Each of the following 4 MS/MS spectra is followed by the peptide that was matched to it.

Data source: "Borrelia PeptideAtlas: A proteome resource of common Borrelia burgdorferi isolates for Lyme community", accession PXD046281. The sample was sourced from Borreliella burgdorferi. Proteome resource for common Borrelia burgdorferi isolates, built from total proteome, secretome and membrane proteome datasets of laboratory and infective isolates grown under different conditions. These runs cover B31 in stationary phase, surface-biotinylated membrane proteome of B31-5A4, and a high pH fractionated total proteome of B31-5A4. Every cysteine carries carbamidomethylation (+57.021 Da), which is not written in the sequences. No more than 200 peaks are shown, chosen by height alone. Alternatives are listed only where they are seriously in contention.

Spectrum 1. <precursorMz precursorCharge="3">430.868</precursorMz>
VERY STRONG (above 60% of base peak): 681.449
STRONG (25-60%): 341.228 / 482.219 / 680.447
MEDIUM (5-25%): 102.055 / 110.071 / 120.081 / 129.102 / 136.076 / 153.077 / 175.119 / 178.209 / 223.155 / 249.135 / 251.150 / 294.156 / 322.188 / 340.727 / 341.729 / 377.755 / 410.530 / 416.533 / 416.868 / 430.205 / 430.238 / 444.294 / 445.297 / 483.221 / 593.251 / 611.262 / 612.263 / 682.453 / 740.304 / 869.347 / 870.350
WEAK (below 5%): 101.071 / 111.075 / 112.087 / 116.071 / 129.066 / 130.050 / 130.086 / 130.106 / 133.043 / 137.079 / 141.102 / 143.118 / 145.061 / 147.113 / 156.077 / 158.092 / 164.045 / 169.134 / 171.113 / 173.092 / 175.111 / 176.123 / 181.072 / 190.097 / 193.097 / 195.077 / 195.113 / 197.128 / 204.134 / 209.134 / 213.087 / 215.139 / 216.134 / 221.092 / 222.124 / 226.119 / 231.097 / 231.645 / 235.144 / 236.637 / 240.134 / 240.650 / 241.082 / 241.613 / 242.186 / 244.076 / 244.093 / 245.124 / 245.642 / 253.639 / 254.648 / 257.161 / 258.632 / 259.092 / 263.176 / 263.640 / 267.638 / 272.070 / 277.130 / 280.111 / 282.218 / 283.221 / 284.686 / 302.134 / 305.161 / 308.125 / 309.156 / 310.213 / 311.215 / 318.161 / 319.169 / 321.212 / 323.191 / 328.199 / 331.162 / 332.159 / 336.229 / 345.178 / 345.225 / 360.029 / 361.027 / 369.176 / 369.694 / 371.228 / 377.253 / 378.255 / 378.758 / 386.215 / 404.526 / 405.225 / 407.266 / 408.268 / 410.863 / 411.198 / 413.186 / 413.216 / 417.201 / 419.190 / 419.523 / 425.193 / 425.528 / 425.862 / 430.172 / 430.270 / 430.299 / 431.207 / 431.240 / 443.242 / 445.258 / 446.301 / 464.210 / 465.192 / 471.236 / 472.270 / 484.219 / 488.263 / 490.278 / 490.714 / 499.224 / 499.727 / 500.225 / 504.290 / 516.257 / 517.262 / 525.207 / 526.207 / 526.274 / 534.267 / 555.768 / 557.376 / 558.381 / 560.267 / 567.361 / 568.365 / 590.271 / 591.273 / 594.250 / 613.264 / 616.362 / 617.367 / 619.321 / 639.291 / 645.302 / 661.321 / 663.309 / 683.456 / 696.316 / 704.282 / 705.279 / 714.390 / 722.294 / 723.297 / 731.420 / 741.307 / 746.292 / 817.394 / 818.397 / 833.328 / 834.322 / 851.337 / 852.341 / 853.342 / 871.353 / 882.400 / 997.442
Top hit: [+42.0106]-HIKEEECFR selected as M+1 (high)
Modifications: acetylation on the N-terminus
Peak assignments: 175.12 [y(1)], 322.19 [y(2)], 482.22 [y(3)], 241.61 [y(3)++], 611.26 [y(4)], 740.30 [y(5)], 869.35 [y(6)], 997.44 [y(7)], 499.22 [y(7)++], 555.77 [y(8)++], 158.09 [y(1)-NH3], 305.16 [y(2)-NH3], 464.21 [y(3)-H2O], 465.19 [y(3)-NH3], 593.25 [y(4)-H2O], 722.29 [y(5)-H2O], 851.34 [y(6)-H2O], 490.71 [y(7)-NH3++], 645.30 [parent++], 371.23 [internal IKE], 102.06 [immonium E], 110.07 [immonium H], 112.09 [immonium R-NH3], 120.08 [immonium F], 133.04 [immonium C(cam)], 111.08 [immonium H isotope], 176.12 [y(1) isotope], 323.19 [y(2) isotope], 483.22 [y(3) isotope], 484.22 [y(3) 2nd isotope], 499.73 [y(7)++ isotope], 500.23 [y(7)++ 2nd isotope], 594.25 [y(4)-H2O isotope], 612.26 [y(4) isotope], 613.26 [y(4) 2nd isotope], 723.30 [y(5)-H2O isotope], 741.31 [y(5) isotope], 852.34 [y(6)-H2O isotope], 853.34 [y(6)-H2O 2nd isotope], 870.35 [y(6) isotope], 871.35 [y(6) 2nd isotope]

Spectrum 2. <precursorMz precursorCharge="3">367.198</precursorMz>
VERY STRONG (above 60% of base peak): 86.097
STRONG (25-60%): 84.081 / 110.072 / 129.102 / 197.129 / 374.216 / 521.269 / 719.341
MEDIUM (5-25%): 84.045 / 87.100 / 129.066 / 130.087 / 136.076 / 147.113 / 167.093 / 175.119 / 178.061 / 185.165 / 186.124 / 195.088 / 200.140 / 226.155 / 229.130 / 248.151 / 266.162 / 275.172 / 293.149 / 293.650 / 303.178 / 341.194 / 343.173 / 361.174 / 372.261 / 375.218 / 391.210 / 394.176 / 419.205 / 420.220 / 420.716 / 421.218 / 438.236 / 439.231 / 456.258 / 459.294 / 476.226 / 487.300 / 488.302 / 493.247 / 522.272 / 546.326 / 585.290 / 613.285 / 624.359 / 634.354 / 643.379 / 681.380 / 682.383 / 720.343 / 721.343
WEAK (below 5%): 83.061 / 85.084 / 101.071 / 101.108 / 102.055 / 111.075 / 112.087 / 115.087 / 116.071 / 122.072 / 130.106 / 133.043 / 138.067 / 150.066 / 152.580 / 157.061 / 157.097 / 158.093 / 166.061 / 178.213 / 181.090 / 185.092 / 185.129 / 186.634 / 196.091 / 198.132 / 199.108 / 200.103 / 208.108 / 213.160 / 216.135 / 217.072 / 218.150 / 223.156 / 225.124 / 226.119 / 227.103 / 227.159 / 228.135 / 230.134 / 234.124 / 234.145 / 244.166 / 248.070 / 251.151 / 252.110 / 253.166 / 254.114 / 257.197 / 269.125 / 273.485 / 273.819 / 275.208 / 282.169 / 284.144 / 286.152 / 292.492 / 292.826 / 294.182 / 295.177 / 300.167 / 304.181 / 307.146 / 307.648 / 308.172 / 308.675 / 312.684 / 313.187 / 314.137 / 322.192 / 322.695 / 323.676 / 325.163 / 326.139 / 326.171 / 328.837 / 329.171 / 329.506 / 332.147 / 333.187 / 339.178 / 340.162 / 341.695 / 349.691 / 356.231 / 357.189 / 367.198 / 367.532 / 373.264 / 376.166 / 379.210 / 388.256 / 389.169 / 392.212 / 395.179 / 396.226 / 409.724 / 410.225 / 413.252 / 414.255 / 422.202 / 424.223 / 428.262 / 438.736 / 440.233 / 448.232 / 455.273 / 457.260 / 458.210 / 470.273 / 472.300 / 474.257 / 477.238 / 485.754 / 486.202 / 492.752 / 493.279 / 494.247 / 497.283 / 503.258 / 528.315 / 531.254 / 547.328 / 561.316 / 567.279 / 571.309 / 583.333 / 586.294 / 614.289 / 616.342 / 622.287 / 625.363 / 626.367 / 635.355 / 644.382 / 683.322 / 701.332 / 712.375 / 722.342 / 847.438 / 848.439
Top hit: [-18.0106]-EIGHGHLAQR (very high)
Modifications: cyclisation to pyroglutamate on the N-terminus
Peak assignments: 175.12 [y(1)], 303.18 [y(2)], 374.22 [y(3)], 487.30 [y(4)], 624.36 [y(5)], 312.68 [y(5)++], 681.38 [y(6)], 341.19 [y(6)++], 409.72 [y(7)++], 273.49 [y(7)+++], 438.24 [y(8)++], 292.49 [y(8)+++], 225.12 [b(2)], 419.21 [b(4)], 476.23 [b(5)], 613.29 [b(6)], 307.15 [b(6)++], 158.09 [y(1)-NH3], 286.15 [y(2)-NH3], 357.19 [y(3)-NH3], 470.27 [y(4)-NH3], 84.05 [a(1)], 197.13 [a(2)], 391.21 [a(4)], 448.23 [a(5)], 585.29 [a(6)], 367.20 [parent+++], 252.11 [internal GHG], 308.17 [internal IGH], 313.19 [internal LAQ], 322.19 [internal HLA], 332.15 [internal HGH], 379.21 [internal GHLA], 389.17 [internal GHGH], 86.10 [immonium L/I], 101.07 [immonium Q], 102.06 [immonium E], 110.07 [immonium H], 112.09 [immonium R-NH3], 87.10 [immonium L/I isotope], 111.08 [immonium H isotope], 198.13 [a(2) isotope], 273.82 [y(7)+++ isotope], 292.83 [y(8)+++ isotope], 304.18 [y(2) isotope], 307.65 [b(6)++ isotope], 341.70 [y(6)++ isotope], 367.53 [parent+++ isotope], 375.22 [y(3) isotope], 392.21 [a(4) isotope], 410.23 [y(7)++ isotope], 438.74 [y(8)++ isotope], 477.24 [b(5) isotope], 488.30 [y(4) isotope], 586.29 [a(6) isotope], 614.29 [b(6) isotope], 625.36 [y(5) isotope], 626.37 [y(5) 2nd isotope], 682.38 [y(6) isotope]

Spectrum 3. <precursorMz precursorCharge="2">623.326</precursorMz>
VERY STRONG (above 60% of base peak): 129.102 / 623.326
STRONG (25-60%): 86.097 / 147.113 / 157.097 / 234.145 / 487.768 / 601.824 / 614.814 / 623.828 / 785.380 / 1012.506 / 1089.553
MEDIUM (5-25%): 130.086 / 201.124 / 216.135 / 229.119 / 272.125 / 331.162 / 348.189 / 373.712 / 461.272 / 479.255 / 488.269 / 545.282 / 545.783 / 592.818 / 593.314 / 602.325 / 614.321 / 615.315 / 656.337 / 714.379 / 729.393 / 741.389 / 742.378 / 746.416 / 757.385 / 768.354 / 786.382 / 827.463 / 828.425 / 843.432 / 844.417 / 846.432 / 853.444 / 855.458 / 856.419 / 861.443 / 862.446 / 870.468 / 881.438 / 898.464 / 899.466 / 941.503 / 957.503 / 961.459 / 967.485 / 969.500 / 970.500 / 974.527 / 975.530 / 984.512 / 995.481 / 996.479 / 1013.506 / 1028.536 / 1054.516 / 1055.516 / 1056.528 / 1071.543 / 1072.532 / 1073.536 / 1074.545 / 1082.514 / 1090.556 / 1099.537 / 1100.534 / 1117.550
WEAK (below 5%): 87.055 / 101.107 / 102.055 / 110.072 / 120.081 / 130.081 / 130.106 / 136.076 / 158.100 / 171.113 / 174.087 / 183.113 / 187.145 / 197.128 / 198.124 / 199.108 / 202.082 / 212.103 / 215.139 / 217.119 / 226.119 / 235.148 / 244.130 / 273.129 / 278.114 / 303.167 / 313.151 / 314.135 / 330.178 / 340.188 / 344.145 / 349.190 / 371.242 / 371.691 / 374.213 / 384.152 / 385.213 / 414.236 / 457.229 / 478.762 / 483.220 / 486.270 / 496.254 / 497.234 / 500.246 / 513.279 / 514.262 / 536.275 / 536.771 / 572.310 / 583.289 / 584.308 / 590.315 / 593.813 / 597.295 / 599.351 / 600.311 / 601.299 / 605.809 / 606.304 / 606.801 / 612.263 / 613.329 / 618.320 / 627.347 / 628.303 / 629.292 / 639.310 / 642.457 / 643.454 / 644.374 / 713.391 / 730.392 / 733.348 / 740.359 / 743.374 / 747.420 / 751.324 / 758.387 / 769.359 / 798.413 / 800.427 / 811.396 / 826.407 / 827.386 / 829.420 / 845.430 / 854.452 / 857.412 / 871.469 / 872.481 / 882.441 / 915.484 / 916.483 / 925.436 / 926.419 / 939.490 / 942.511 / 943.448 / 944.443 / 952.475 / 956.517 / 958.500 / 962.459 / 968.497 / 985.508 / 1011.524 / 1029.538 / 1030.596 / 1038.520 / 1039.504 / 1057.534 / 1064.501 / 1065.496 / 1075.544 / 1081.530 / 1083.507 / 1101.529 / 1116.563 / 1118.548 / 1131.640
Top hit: [+42.0106]-LDLDRELNSK selected as M+1 (high)
Modifications: acetylation on the N-terminus
Peak assignments: 147.11 [y(1)], 234.15 [y(2)], 348.19 [y(3)], 461.27 [y(4)], 590.32 [y(5)], 746.42 [y(6)], 373.71 [y(6)++], 861.44 [y(7)], 974.53 [y(8)], 487.77 [y(8)++], 1089.55 [y(9)], 545.28 [y(9)++], 129.10 [y(1)-H2O], 130.09 [y(1)-NH3], 216.14 [y(2)-H2O], 217.12 [y(2)-NH3], 330.18 [y(3)-H2O], 331.16 [y(3)-NH3], 572.31 [y(5)-H2O], 729.39 [y(6)-NH3], 843.43 [y(7)-H2O], 844.42 [y(7)-NH3], 956.52 [y(8)-H2O], 957.50 [y(8)-NH3], 478.76 [y(8)-H2O++], 479.26 [y(8)-NH3++], 1071.54 [y(9)-H2O], 1072.53 [y(9)-NH3], 536.28 [y(9)-H2O++], 614.32 [parent-NH3++], 344.15 [internal DLD], 500.25 [internal DLDR], 513.28 [internal RELN], 514.26 [internal LDRE], 86.10 [immonium L/I], 87.06 [immonium N], 101.11 [immonium K], 102.06 [immonium E], 130.11 [y(1)-H2O isotope], 235.15 [y(2) isotope], 349.19 [y(3) isotope], 374.21 [y(6)++ isotope], 488.27 [y(8)++ isotope], 536.77 [y(9)-H2O++ isotope], 545.78 [y(9)++ isotope], 614.81 [parent-NH3++ isotope], 615.32 [parent-NH3++ 2nd isotope], 730.39 [y(6)-NH3 isotope], 747.42 [y(6) isotope], 845.43 [y(7)-NH3 isotope], 862.45 [y(7) isotope], 958.50 [y(8)-NH3 isotope], 975.53 [y(8) isotope], 1073.54 [y(9)-NH3 isotope], 1074.55 [y(9)-NH3 2nd isotope], 1075.54 [y(9)-NH3 3rd isotope], 1090.56 [y(9) isotope]

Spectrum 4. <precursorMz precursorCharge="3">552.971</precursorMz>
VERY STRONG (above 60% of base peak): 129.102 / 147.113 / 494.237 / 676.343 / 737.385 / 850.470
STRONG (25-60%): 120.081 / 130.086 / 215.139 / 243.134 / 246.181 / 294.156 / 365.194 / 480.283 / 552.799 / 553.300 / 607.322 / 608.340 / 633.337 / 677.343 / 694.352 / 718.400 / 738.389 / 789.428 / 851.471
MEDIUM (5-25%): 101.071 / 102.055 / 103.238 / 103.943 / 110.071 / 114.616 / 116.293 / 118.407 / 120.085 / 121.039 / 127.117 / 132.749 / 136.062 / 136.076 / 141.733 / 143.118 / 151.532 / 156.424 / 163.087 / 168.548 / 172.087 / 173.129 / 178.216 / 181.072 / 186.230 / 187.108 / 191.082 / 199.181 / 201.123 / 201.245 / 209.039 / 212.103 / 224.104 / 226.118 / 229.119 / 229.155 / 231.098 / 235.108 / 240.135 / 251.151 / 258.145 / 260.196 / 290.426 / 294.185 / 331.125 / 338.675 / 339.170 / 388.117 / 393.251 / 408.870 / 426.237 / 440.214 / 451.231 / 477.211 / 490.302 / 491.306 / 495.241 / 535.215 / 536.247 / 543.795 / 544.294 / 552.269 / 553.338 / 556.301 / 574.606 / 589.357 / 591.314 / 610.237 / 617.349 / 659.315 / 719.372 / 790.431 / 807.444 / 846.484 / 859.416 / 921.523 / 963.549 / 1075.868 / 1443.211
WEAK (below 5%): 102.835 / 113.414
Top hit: [+42.0106]-HLAEISLLEQSFVK selected as M+1 (very high)
Modifications: acetylation on the N-terminus
Peak assignments: 147.11 [y(1)], 246.18 [y(2)], 393.25 [y(3)], 480.28 [y(4)], 608.34 [y(5)], 737.39 [y(6)], 850.47 [y(7)], 963.55 [y(8)], 129.10 [y(1)-H2O], 130.09 [y(1)-NH3], 229.16 [y(2)-NH3], 591.31 [y(5)-NH3], 719.37 [y(6)-H2O], 101.07 [immonium Q], 102.06 [immonium E], 110.07 [immonium H], 120.08 [immonium F], 738.39 [y(6) isotope], 851.47 [y(7) isotope]